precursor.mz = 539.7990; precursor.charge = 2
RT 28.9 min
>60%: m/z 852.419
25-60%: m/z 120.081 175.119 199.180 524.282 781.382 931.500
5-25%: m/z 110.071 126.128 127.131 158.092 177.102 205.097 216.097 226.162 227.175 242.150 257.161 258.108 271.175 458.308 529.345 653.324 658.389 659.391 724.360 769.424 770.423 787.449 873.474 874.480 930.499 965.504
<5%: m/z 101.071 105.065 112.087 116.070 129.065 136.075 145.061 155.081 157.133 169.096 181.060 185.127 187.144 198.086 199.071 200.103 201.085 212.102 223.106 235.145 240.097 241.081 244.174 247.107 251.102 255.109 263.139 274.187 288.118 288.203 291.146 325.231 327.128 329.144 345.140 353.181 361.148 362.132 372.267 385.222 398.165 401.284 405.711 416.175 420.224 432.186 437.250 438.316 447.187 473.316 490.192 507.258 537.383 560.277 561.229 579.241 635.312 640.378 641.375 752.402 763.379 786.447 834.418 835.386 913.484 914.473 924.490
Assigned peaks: 852.419 -> y8, 199.180 -> a2, 781.382 -> y7, 175.119 -> y1, 524.282 -> y4, 227.175 -> b2, 965.504 -> y9, 653.324 -> y5, 724.360 -> y6, 257.161 -> y2-17, 242.150 -> int LAG, 158.092 -> y1-17, 258.108 -> int GAE, 420.224 -> y3-17, 200.103 -> int AGA, 835.386 -> y8-17, 251.102 -> int SY, 129.065 -> int AG, 437.250 -> y3, 201.085 -> int AE, 136.075 -> Y immonium, 101.071 -> int AG-28, 345.140 -> int GAES, 507.258 -> y4-17, 235.145 -> int YV-28, 274.187 -> y2, 157.133 -> int LA-28, 329.144 -> int AGAE, 635.312 -> y5-18, 185.127 -> int LA, 263.139 -> int YV, 288.118 -> int AES, 112.087 -> R-17 immonium, 223.106 -> int SY-28, 240.097 -> int GAE-18
Proposed peptide: LLAGAESYVR
Certainty: 0.99
Molecular formula: C48H79N13O15
Theoretical neutral mass: 1077.5819 Da
Precursor mass error: +1.5 ppm
Share of listed intensity explained: 51%
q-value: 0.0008
Taxon: Actinosynnema pretiosum
Neutral mass: 1077.583 Da
Order not fixed by the main ion series: none
Probably mixed in: FGSQEAGLLR (2+, m/z 539.29): 205.097 -> b2, 288.203 -> y2, 401.284 -> y3, 458.308 -> y4, 529.345 -> y5, 658.389 -> y6, 786.447 -> y7, 873.474 -> y8, 930.499 -> y9

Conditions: The sample material stems from Actinosynnema pretiosum. The study asks which proteins of the ansamitocin P-3 (AP-3) producer Actinosynnema pretiosum bind its own product. Cell lysates were photo-crosslinked with an AP-3-derived diazirine-alkyne probe (QG-YNE) or a control probe lacking AP-3 (dead-YNE), enriched on streptavidin, and compared by TMT 2-plex in three assays with different UV exposure times. Experimental condition: strain: ATCC 31280; material: mycelium cell lysate; genotype: wild type; extract: photoaffinity probe pull-down, streptavidin enrichment; tmt mix: dead-YNE control probe (126) and QG-YNE AP-3 probe (127). Proteolysis: trypsin. Fragment spectra were generated by HCD and measured on Orbitrap Fusion Lumos.